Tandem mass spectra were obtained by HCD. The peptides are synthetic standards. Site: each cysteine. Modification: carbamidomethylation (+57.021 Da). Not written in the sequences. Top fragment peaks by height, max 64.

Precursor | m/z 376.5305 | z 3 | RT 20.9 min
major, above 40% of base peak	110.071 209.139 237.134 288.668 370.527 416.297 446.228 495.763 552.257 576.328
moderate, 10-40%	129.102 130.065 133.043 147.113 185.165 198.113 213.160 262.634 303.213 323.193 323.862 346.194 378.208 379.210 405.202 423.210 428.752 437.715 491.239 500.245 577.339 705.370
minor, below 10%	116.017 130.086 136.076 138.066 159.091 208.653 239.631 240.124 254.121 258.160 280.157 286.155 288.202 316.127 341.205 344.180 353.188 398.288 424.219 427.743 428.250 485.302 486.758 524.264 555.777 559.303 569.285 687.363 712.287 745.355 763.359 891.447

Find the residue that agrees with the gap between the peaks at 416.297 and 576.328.
The match is cysteine (C) with carbamidomethylation: gap 160.031, residue mass 160.031.

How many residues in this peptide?
Residues: 8.

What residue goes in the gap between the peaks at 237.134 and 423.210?
Subtraction gives 186.076, which matches the residue mass of tryptophan (W) (186.079).

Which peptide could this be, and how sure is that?
#1 HVWECLRK: 0.99

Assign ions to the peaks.
y1 147.11, y2 303.21, y3 416.30, y3^2 208.65, y4 576.33, y4^2 288.67, y5 705.37, y5^2 353.19, y6 891.45, y6^2 446.23, y7^2 495.76, b2 237.13, b3 423.21, b4 552.26, b5 712.29, b7^2 491.24, y1-H2O 129.10, y1-NH3 130.09, y3-H2O 398.29, y4-NH3 559.30, y4-NH3^2 280.16, y5-H2O 687.36, y5-H2O^2 344.18, y6-NH3^2 437.72, y7-H2O^2 486.76, b3-H2O 405.20, a2 209.14, a4 524.26, prec-H2O^3 370.53, int. VW-CO 258.16, int. VW 286.16, int. WE 316.13, immonium H 110.07, immonium C(cam) 133.04, immonium W 159.09

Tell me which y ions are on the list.
y1, y2, y3, y4, y5, y6 and y7.

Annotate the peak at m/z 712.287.
m/z 712.287 is b5: the first 5 residues (HVWEC), charge 1+.

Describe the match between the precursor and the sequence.
That is an error of -0.8 ppm, since the calculated m/z is 376.5308.